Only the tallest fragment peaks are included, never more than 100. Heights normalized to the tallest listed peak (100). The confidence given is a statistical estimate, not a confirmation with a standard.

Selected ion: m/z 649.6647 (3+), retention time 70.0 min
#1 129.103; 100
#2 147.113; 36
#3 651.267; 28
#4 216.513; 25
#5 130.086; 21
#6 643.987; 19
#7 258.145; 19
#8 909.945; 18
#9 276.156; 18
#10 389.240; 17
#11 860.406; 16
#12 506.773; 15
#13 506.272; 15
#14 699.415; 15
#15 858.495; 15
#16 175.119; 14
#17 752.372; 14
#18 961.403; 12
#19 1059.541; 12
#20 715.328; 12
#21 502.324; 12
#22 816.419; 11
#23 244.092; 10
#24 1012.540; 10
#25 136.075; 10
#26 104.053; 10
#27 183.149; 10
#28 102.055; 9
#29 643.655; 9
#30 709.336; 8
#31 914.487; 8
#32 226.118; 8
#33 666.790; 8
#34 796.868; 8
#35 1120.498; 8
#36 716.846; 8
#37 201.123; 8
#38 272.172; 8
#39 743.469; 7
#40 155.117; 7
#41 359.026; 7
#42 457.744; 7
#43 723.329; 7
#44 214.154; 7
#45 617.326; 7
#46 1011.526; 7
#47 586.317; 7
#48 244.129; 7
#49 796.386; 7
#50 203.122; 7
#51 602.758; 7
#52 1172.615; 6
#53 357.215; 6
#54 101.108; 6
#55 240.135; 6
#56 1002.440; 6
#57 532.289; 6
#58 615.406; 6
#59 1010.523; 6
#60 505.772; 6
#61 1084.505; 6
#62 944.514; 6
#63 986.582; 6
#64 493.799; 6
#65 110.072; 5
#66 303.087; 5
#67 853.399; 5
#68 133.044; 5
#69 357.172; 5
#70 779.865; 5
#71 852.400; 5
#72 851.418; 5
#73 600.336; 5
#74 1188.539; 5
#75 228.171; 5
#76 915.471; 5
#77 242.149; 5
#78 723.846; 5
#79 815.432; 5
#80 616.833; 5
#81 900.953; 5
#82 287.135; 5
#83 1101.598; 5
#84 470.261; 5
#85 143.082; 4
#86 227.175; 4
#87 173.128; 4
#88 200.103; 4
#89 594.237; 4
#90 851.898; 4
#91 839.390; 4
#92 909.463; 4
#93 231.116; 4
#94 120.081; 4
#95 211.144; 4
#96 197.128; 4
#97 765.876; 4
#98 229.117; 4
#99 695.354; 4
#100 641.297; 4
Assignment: KVENEDMN[Deamidated]KDQILLEK
Conf.: 98%
Calculated mass: 1945.9667 Da | Precursor mass error: +2.9 ppm | Share of listed intensity explained: 47% | From protein: Septin-2 (SEPTIN2, Q15019) | Protein's organism: Homo sapiens | Order not fixed by the main ion series: N4-D6, M7-N8
Peaks accounted for:
101.108 → a1
102.055 → imm. E
104.053 → imm. M
129.103 → y1-H2O
130.086 → y1-NH3
147.113 → y1
211.144 → b2-NH3
228.171 → b2
258.145 → y2-H2O
276.156 → y2
357.215 → b3
389.240 → y3
470.261 → internal DQIL
493.799 → y8++
502.324 → y4
602.758 → b10++
615.406 → y5
616.833 → y10++
643.655 → prec-H2O+++
643.987 → prec-NH3+++
666.790 → b11++
715.328 → b6
723.329 → b12++
743.469 → y6
779.865 → b13++
851.418 → y14-H2O++
851.898 → y14-NH3++
852.400 → y14-NH3++ M+1
858.495 → y7
860.406 → y14++
900.953 → b15++
909.945 → y15++
961.403 → b8
986.582 → y8

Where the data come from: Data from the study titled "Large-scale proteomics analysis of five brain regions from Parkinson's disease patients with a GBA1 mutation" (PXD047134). The sample was obtained from Homo sapiens. Sample conditions: material: brain tissue; clinical group: idiopathic Parkinson's disease. The proteins had been digested by trypsin. Instrument: Q Exactive HF; fragmentation: HCD.